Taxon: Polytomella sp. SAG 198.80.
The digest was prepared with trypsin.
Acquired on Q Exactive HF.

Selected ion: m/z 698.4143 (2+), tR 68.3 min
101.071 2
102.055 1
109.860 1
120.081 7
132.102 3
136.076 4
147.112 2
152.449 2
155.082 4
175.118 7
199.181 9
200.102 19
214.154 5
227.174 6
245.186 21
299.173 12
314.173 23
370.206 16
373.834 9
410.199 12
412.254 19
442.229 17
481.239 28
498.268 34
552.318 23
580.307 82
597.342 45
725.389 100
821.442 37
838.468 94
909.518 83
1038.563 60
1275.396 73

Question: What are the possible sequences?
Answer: GAALNAVQIAELLL (prob. 0.99)

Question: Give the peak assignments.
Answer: 101.071 (a2); 102.055 (imm E); 132.102 (y1); 200.102 (b3); 227.174 (y2-H2O); 245.186 (y2); 299.173 (internal-ALN); 314.173 (internal-IAE); 370.206 (internal-AALN); 410.199 (b5-NH3); 412.254 (internal-AVQI); 442.229 (internal-QIAE); 481.239 (b6-NH3); 498.268 (b6); 580.307 (b7-NH3); 597.342 (b7); 725.389 (b8); 821.442 (b9-NH3); 838.468 (b9); 909.518 (b10); 1038.563 (b11)